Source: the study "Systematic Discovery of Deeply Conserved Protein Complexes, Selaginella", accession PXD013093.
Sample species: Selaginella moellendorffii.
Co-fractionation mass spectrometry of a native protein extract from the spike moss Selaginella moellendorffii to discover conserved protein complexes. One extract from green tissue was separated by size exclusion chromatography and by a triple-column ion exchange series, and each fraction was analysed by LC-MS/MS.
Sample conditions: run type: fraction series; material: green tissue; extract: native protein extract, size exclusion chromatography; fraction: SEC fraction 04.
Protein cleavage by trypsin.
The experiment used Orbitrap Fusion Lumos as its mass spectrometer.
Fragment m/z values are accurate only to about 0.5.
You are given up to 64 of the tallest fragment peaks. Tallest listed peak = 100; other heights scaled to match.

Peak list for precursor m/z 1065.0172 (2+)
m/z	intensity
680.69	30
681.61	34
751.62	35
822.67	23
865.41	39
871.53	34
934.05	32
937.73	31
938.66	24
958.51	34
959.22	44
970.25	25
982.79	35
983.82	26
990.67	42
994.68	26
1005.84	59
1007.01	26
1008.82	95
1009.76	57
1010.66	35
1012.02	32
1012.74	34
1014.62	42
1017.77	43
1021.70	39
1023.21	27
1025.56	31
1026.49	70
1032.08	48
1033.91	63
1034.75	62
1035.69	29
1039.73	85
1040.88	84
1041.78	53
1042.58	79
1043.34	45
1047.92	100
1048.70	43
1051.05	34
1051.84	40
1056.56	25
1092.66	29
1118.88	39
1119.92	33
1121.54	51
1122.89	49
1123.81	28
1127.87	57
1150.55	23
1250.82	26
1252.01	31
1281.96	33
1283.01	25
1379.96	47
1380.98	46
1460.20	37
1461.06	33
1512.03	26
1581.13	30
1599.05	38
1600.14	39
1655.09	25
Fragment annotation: 680.69 -> y6+, 751.62 -> y7+, 822.67 -> y8+, 937.73 -> y9+, 1008.82 -> y10+, 1250.82 -> y12+, 1379.96 -> y13+, 990.67 -> b9-H2O+, 1121.54 -> y11+ or b10+, 1009.76 -> y10+ 13C, 1380.98 -> y13+ 13C
Candidates, best first: {"YSGELSLEELADAAGFSLEK": 0.90}
Modifications: none
Precursor mass error: -0.6 ppm
Matched intensity: 18%
Bond coverage: 7 of 19
Measured neutral mass: 2128.020 Da
Order taken from the database: Y1-L7, E9-L10, G15-K20